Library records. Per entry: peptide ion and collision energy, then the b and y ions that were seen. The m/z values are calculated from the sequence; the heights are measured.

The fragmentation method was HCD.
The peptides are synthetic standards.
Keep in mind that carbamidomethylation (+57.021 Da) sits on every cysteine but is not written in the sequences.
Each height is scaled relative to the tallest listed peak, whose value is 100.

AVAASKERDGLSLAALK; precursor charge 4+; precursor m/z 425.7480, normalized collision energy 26
MZ: 928.485, height: 3, label: b9
MZ: 772.493, height: 1, label: y8
MZ: 765.436, height: 3, label: y15++
MZ: 729.917, height: 10, label: y14++
MZ: 694.399, height: 22, label: y13++
MZ: 685.375, height: 3, label: b14++
MZ: 650.883, height: 5, label: y12++
MZ: 649.857, height: 4, label: b13++
MZ: 602.387, height: 4, label: y6
MZ: 593.315, height: 16, label: b12++
MZ: 586.835, height: 6, label: y11++
MZ: 549.799, height: 3, label: b11++
MZ: 543.649, height: 19, label: y16+++
MZ: 515.355, height: 6, label: y5
MZ: 510.626, height: 100, label: y15+++
MZ: 486.947, height: 14, label: y14+++
MZ: 464.746, height: 4, label: b9++
MZ: 463.268, height: 10, label: y13+++
MZ: 402.271, height: 31, label: y4
MZ: 331.234, height: 14, label: y3
MZ: 313.187, height: 3, label: b4
MZ: 260.197, height: 9, label: y2
MZ: 258.181, height: 2, label: y5++
MZ: 242.150, height: 8, label: b3
MZ: 201.639, height: 2, label: y4++
MZ: 171.113, height: 21, label: b2
MZ: 147.113, height: 13, label: y1

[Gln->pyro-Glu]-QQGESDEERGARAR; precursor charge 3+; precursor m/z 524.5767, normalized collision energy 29
MZ: 699.306, height: 4, label: b13++
MZ: 666.816, height: 100, label: y12++
MZ: 663.787, height: 5, label: b12++
MZ: 638.305, height: 12, label: y11++
MZ: 573.784, height: 86, label: y10++
MZ: 530.268, height: 21, label: y9++
MZ: 472.755, height: 56, label: y8++
MZ: 426.162, height: 13, label: b4
MZ: 408.233, height: 20, label: y7++
MZ: 343.712, height: 41, label: y6++
MZ: 297.119, height: 24, label: b3
MZ: 265.662, height: 6, label: y5++
MZ: 240.098, height: 41, label: b2
MZ: 175.119, height: 4, label: y1

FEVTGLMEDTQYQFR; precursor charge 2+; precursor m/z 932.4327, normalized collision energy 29
MZ: 1587.747, height: 6, label: y13
MZ: 1488.679, height: 30, label: y12
MZ: 1387.631, height: 43, label: y11
MZ: 1330.610, height: 18, label: y10
MZ: 1217.526, height: 89, label: y9
MZ: 1086.485, height: 51, label: y8
MZ: 957.442, height: 38, label: y7
MZ: 842.416, height: 34, label: y6
MZ: 778.380, height: 2, label: b7
MZ: 741.368, height: 10, label: y5
MZ: 647.340, height: 9, label: b6
MZ: 613.309, height: 24, label: y4
MZ: 609.266, height: 3, label: y9++
MZ: 534.256, height: 8, label: b5
MZ: 477.234, height: 7, label: b4
MZ: 450.246, height: 13, label: y3
MZ: 376.187, height: 20, label: b3
MZ: 322.187, height: 13, label: y2
MZ: 277.118, height: 100, label: b2
MZ: 175.119, height: 8, label: y1

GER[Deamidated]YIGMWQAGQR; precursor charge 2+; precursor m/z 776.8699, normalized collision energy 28
MZ: 1209.583, height: 36, label: y10
MZ: 1046.520, height: 40, label: y9
MZ: 933.436, height: 100, label: y8
MZ: 876.414, height: 13, label: y7
MZ: 745.374, height: 28, label: y6
MZ: 605.295, height: 1, label: y10++
MZ: 559.295, height: 12, label: y5
MZ: 523.764, height: 2, label: y9++
MZ: 507.220, height: 10, label: b4
MZ: 431.236, height: 12, label: y4
MZ: 360.199, height: 9, label: y3
MZ: 344.156, height: 18, label: b3
MZ: 187.071, height: 15, label: b2
MZ: 175.119, height: 4, label: y1

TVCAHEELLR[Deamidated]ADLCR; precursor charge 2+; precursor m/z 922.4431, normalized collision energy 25
MZ: 1509.737, height: 8, label: b13
MZ: 1412.695, height: 16, label: y11
MZ: 1396.653, height: 18, label: b12
MZ: 1281.626, height: 7, label: b11
MZ: 1275.636, height: 30, label: y10
MZ: 1146.594, height: 29, label: y9
MZ: 1053.503, height: 44, label: b9
MZ: 1017.551, height: 23, label: y8
MZ: 940.419, height: 39, label: b8
MZ: 904.467, height: 42, label: y7
MZ: 827.335, height: 32, label: b7
MZ: 822.385, height: 100, label: y13++
MZ: 791.383, height: 41, label: y6
MZ: 742.370, height: 9, label: y12++
MZ: 706.851, height: 45, label: y11++
MZ: 698.293, height: 43, label: b6
MZ: 634.298, height: 59, label: y5
MZ: 569.250, height: 34, label: b5
MZ: 563.261, height: 30, label: y4
MZ: 448.234, height: 41, label: y3
MZ: 432.191, height: 8, label: b4
MZ: 361.154, height: 9, label: b3
MZ: 335.150, height: 9, label: y2
MZ: 201.123, height: 5, label: b2
MZ: 175.119, height: 19, label: y1

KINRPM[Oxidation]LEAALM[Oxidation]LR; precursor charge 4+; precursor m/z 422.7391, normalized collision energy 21
MZ: 700.873, height: 1, label: b12++
MZ: 690.397, height: 2, label: y6
MZ: 627.355, height: 19, label: b11++
MZ: 619.360, height: 4, label: y5
MZ: 570.813, height: 100, label: b10++
MZ: 548.323, height: 25, label: y4
MZ: 535.295, height: 61, label: b9++
MZ: 499.776, height: 15, label: b8++
MZ: 467.584, height: 2, label: b12+++
MZ: 435.238, height: 55, label: y3
MZ: 333.520, height: 1, label: b8+++
MZ: 310.183, height: 3, label: y5++
MZ: 288.203, height: 18, label: y2
MZ: 274.665, height: 14, label: y4++
MZ: 218.123, height: 4, label: y3++
MZ: 175.119, height: 3, label: y1

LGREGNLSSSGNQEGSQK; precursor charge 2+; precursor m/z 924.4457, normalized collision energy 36
MZ: 1573.720, height: 15, label: b16
MZ: 1486.688, height: 21, label: b15
MZ: 1429.667, height: 49, label: b14
MZ: 1392.635, height: 4, label: y14
MZ: 1300.624, height: 31, label: b13
MZ: 1221.571, height: 5, label: y12
MZ: 1172.565, height: 56, label: b12
MZ: 1108.487, height: 25, label: y11
MZ: 1058.522, height: 27, label: b11
MZ: 1021.454, height: 19, label: y10
MZ: 1001.501, height: 26, label: b10
MZ: 934.422, height: 19, label: y9
MZ: 914.469, height: 37, label: b9
MZ: 867.904, height: 11, label: y17++
MZ: 851.393, height: 6, label: b17++
MZ: 847.390, height: 20, label: y8
MZ: 827.437, height: 45, label: b8
MZ: 790.369, height: 5, label: y7
MZ: 787.364, height: 4, label: b16++
MZ: 740.405, height: 46, label: b7
MZ: 715.337, height: 11, label: b14++
MZ: 676.326, height: 12, label: y6
MZ: 650.816, height: 15, label: b13++
MZ: 627.321, height: 36, label: b6
MZ: 586.786, height: 17, label: b12++
MZ: 548.267, height: 43, label: y5
MZ: 513.278, height: 6, label: b5
MZ: 456.257, height: 14, label: b4
MZ: 419.225, height: 100, label: y4
MZ: 362.203, height: 45, label: y3
MZ: 327.214, height: 26, label: b3
MZ: 275.171, height: 26, label: y2
MZ: 147.113, height: 39, label: y1

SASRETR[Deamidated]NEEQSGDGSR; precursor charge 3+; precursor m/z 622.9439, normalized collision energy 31
MZ: 1161.513, height: 7, label: b10
MZ: 1078.440, height: 6, label: y10
MZ: 1032.470, height: 7, label: b9
MZ: 964.397, height: 7, label: y9
MZ: 903.428, height: 8, label: b8
MZ: 854.878, height: 5, label: y15++
MZ: 846.856, height: 3, label: b16++
MZ: 835.354, height: 29, label: y8
MZ: 789.385, height: 16, label: b7
MZ: 706.311, height: 60, label: y7
MZ: 645.289, height: 1, label: b11++
MZ: 632.300, height: 14, label: b6
MZ: 581.260, height: 5, label: b10++
MZ: 578.253, height: 100, label: y6
MZ: 539.723, height: 2, label: y10++
MZ: 531.252, height: 7, label: b5
MZ: 516.739, height: 11, label: b9++
MZ: 491.221, height: 55, label: y5
MZ: 452.218, height: 5, label: b8++
MZ: 434.199, height: 13, label: y4
MZ: 402.210, height: 5, label: b4
MZ: 395.196, height: 3, label: b7++
MZ: 353.659, height: 4, label: y7++
MZ: 319.172, height: 43, label: y3
MZ: 289.630, height: 2, label: y6++
MZ: 262.151, height: 3, label: y2
MZ: 246.108, height: 2, label: b3
MZ: 175.119, height: 4, label: y1
MZ: 159.076, height: 14, label: b2

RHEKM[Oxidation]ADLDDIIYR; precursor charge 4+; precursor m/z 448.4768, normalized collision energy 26
MZ: 794.404, height: 1, label: y6
MZ: 679.377, height: 6, label: y5
MZ: 670.817, height: 14, label: b11++
MZ: 614.275, height: 100, label: b10++
MZ: 564.350, height: 8, label: y4
MZ: 556.761, height: 14, label: b9++
MZ: 551.305, height: 2, label: b4
MZ: 499.248, height: 10, label: b8++
MZ: 451.266, height: 84, label: y3
MZ: 442.706, height: 12, label: b7++
MZ: 423.210, height: 4, label: b3
MZ: 409.852, height: 10, label: b10+++
MZ: 385.192, height: 2, label: b6++
MZ: 371.510, height: 8, label: b9+++
MZ: 340.192, height: 1, label: y5++
MZ: 338.182, height: 48, label: y2
MZ: 333.168, height: 1, label: b8+++
MZ: 295.473, height: 3, label: b7+++
MZ: 294.167, height: 3, label: b2
MZ: 282.679, height: 2, label: y4++
MZ: 226.137, height: 6, label: y3++
MZ: 175.119, height: 9, label: y1

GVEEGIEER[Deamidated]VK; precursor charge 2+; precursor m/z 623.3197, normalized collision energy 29
MZ: 1099.527, height: 1, label: b10
MZ: 1089.542, height: 36, label: y9
MZ: 960.500, height: 55, label: y8
MZ: 843.373, height: 1, label: b8
MZ: 831.457, height: 100, label: y7
MZ: 774.436, height: 22, label: y6
MZ: 714.330, height: 3, label: b7
MZ: 661.352, height: 93, label: y5
MZ: 585.288, height: 7, label: b6
MZ: 545.275, height: 6, label: y9++
MZ: 532.309, height: 30, label: y4
MZ: 480.753, height: 2, label: y8++
MZ: 472.204, height: 8, label: b5
MZ: 416.232, height: 2, label: y7++
MZ: 415.182, height: 13, label: b4
MZ: 403.266, height: 14, label: y3
MZ: 387.721, height: 2, label: y6++
MZ: 286.140, height: 37, label: b3
MZ: 246.181, height: 16, label: y2
MZ: 157.097, height: 90, label: b2
MZ: 147.113, height: 23, label: y1

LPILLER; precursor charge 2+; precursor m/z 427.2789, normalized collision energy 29
MZ: 740.466, height: 42, label: y6
MZ: 643.414, height: 65, label: y5
MZ: 530.330, height: 87, label: y4
MZ: 437.312, height: 2, label: b4
MZ: 417.246, height: 21, label: y3
MZ: 370.737, height: 100, label: y6++
MZ: 324.228, height: 9, label: b3
MZ: 304.162, height: 4, label: y2
MZ: 211.144, height: 32, label: b2
MZ: 175.119, height: 7, label: y1